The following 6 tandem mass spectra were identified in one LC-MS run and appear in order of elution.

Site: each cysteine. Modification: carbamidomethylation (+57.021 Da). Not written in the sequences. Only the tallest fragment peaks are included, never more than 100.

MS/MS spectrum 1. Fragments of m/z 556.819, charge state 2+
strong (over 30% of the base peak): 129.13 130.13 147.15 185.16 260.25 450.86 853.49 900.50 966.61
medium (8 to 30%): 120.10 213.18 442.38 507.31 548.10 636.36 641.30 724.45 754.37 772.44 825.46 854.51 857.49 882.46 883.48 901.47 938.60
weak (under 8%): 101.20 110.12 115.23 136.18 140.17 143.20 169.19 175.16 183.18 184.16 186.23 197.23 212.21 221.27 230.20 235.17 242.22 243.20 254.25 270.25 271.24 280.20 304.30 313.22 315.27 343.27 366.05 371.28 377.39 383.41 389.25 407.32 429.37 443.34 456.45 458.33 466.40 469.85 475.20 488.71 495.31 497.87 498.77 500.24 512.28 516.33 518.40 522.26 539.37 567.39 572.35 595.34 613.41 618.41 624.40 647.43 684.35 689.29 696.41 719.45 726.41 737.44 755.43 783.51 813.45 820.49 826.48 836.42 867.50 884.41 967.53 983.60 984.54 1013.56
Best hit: VLPREEELK
Confidence: confident, 99%
Mods: none
Fragment annotation:
- y1-H2O, 129.13
- y1, 147.15
- a2, 185.16
- b2, 213.18
- y2-H2O, 242.22
- y2, 260.25
- y3-H2O, 371.28
- y3, 389.25
- y7(2+), 450.86
- b4, 466.40
- y8(2+), 507.31
- y4, 518.40
- parent-H2O(2+), 548.10
- b5, 595.34
- y5, 647.43
- b6, 724.45
- a7, 825.46
- b7-NH3, 836.42
- b7, 853.49
- b7 iso1, 854.51
- y7-H2O, 882.46
- y7, 900.50
- y7 iso1, 901.47
- a8, 938.60
- b8, 966.61
- b8 iso1, 967.53
- y8, 1013.56

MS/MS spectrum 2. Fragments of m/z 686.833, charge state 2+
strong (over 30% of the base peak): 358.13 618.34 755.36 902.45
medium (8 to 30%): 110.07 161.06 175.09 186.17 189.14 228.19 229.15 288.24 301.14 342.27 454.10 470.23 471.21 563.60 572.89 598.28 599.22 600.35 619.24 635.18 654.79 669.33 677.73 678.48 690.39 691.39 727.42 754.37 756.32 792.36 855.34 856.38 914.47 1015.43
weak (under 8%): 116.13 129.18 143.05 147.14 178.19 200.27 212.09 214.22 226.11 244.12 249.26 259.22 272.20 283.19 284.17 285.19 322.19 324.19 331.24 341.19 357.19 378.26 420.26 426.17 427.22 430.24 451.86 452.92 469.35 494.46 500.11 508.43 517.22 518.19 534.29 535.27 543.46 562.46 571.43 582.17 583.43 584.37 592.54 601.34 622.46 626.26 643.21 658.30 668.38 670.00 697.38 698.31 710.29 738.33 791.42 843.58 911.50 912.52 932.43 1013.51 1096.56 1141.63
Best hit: NNELFHPTGSTR
Confidence: confident, 99%
Mods: none
Fragment annotation:
- Imm-H, 110.07
- y1, 175.09
- b2-NH3, 212.09
- b2, 229.15
- y2-NH3, 259.22
- b3-NH3, 341.19
- b3, 358.13
- y4, 420.26
- b4-NH3, 454.10
- b4, 471.21
- y10(2+), 572.89
- y6, 618.34
- y6 iso1, 619.24
- parent-H2O(2+), 677.73
- y7, 755.36
- y7 iso1, 756.32
- y8, 902.45
- y9, 1015.43

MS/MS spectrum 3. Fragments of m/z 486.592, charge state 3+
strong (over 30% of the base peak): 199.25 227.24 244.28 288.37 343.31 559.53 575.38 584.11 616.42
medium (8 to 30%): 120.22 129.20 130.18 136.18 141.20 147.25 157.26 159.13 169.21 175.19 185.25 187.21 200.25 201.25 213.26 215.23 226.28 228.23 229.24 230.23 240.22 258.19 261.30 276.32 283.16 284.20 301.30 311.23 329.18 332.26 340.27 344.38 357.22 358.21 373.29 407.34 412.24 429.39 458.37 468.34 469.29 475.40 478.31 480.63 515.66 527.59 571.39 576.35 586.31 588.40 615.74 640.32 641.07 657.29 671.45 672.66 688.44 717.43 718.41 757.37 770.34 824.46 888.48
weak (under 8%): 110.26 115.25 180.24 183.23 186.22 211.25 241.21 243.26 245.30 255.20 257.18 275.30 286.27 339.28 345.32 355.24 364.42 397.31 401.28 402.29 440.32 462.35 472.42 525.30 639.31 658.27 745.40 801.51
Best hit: GGDVEQALLPAYPK
Confidence: confident, 99%
Mods: none
Fragment annotation:
- b2, 115.25
- y1-H2O, 129.20
- Imm-Y, 136.18
- y1, 147.25
- y2-H2O, 226.28
- y2-NH3, 227.24
- b3, 230.23
- y2, 244.28
- y5(2+), 288.37
- a4, 301.30
- b4-H2O, 311.23
- b4 or b7(2+), 329.18
- y7(2+), 401.28
- y3, 407.34
- b5-H2O, 440.32
- b5, 458.37
- y4, 478.31
- y5, 575.38
- y5 iso1, 576.35
- b6, 586.31
- b7, 657.29
- b7 iso1, 658.27
- y6-NH3, 671.45
- y12(2+), 672.66
- y6, 688.44
- y7, 801.51

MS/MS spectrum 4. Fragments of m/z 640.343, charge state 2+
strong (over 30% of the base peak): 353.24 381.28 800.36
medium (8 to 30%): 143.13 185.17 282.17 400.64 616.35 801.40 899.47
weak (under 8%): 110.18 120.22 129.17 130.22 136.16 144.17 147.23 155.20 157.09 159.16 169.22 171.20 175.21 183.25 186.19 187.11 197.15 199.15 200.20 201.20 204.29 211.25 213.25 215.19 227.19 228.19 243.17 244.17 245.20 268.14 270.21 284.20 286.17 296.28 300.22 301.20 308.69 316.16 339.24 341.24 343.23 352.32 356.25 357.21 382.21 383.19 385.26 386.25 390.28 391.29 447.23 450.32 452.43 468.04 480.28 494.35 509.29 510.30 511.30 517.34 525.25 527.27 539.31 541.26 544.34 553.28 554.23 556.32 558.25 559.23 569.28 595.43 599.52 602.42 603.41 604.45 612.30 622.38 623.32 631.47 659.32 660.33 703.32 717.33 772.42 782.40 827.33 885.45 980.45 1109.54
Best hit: [Gln->pyro-Glu]-QVAVVPSPTWGR
Confidence: confident, 98%
Mods: cyclisation to pyroglutamate on the N-terminus
Fragment annotation:
- y1-H2O, 157.09
- Imm-W, 159.16
- y1, 175.21
- b3, 282.17
- a4, 353.24
- b4, 381.28
- b4 iso1, 382.21
- y7(2+), 400.64
- b5, 480.28
- y5, 616.35
- y6, 703.32
- y7-H2O, 782.40
- y7, 800.36
- y7 iso1, 801.40
- y8, 899.47

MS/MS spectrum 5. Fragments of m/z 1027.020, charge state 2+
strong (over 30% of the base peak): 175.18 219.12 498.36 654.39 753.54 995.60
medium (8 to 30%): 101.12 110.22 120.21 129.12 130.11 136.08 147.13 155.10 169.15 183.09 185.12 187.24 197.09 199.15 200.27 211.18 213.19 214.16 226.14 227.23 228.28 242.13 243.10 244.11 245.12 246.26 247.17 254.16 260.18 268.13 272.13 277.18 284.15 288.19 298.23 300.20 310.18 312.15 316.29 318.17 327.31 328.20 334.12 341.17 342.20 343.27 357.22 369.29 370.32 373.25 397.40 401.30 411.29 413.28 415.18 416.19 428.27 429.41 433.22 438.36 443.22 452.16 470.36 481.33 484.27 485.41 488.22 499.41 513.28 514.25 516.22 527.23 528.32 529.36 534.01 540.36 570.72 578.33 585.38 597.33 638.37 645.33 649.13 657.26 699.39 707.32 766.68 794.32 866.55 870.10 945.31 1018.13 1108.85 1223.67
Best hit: M[Oxidation]VADM[Oxidation]SYDIEIVGVPIIR
Confidence: confident, 99%
Mods: oxidation on M1 and oxidation on M5
Fragment annotation:
- Imm-Y, 136.08
- y1, 175.18
- a2, 219.12
- b2, 247.17
- y2, 288.19
- b3-H2O, 300.20
- b3, 318.17
- y3, 401.30
- b4-H2O, 415.18
- b4, 433.22
- y4-NH3, 481.33
- y4, 498.36
- y4 iso1, 499.41
- y5, 597.33
- y6, 654.39
- y7, 753.54
- y8, 866.55
- b8, 945.31
- y9, 995.60
- parent-H2O(2+), 1018.13
- y10, 1108.85
- y11, 1223.67

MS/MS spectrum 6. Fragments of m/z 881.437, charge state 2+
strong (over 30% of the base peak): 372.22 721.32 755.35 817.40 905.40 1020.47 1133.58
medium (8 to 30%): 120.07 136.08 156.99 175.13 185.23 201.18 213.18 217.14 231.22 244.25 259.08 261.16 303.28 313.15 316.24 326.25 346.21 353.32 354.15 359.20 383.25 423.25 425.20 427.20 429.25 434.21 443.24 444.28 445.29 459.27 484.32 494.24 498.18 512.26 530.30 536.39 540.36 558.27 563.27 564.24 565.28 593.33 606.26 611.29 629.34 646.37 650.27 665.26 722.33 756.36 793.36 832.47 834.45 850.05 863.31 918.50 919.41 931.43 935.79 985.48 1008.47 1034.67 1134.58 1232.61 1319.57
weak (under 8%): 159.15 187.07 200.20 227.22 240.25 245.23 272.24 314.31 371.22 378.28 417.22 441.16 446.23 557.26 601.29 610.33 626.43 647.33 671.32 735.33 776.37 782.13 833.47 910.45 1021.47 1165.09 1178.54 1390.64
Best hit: EELASVIDALASEMQR
Confidence: confident, 99%
Mods: none
Fragment annotation:
- y1, 175.13
- b2, 259.08
- y2, 303.28
- b3-H2O, 354.15
- b3, 372.22
- y3-NH3, 417.22
- b4-H2O, 425.20
- y3, 434.21
- b4, 443.24
- b5-H2O, 512.26
- b5, 530.30
- y4, 563.27
- a6, 601.29
- b6-H2O, 611.29
- b6, 629.34
- y5, 650.27
- y6, 721.32
- y6 iso1, 722.33
- y15(2+) or y7-NH3, 817.40
- y7, 834.45
- y8, 905.40
- b9-H2O, 910.45
- y9, 1020.47
- y9 iso1, 1021.47
- y10, 1133.58
- y10 iso1, 1134.58
- y11, 1232.61
- y12, 1319.57
- y13, 1390.64

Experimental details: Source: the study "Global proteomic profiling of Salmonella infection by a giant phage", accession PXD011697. The digesting enzyme was trypsin. Data acquired on Orbitrap Fusion Lumos. Fragments were measured at unit resolution, so match them within 0.5 m/z.